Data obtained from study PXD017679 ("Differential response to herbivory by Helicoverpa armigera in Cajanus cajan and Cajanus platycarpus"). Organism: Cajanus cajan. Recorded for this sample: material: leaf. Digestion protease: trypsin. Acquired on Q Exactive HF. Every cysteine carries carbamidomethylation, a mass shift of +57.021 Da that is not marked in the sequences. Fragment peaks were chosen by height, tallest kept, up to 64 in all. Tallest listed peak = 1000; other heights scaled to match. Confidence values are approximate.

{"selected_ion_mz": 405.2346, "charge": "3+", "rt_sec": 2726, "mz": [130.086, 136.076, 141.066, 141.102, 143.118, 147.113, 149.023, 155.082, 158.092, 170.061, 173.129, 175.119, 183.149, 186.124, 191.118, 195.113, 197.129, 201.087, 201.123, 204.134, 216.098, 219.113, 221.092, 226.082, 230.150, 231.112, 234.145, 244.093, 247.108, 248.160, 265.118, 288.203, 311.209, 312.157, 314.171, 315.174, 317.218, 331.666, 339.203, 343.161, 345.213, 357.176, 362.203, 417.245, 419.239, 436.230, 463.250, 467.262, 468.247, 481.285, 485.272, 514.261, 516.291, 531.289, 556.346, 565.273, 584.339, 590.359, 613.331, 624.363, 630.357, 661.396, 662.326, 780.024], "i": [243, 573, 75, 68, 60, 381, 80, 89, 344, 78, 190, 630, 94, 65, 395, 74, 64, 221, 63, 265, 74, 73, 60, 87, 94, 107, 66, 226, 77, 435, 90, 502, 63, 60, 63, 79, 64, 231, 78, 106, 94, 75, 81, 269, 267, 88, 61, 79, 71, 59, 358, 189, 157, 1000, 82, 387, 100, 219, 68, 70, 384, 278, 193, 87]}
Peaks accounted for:
y1-NH3 158.092
y1 175.119
y2 288.203
b3-NH3 339.203
NEV internal 343.161
LNE internal 357.176
y3 417.245
b4-H2O 467.262
b4-NH3 468.247
b4 485.272
y4-NH3 514.261
y4 531.289
a5 556.346
b5 584.339
y5-NH3 613.331
y5 630.357
Ranked matches:
* KLNEVVNEIR (0.99)
Elemental formula: C52H92N16O17; Calculated monoisotopic mass: 1212.6826 Da; Precursor error: -0.5 ppm; Cleavages seen: 6 of 9; Stretches of unproven order: K1-E4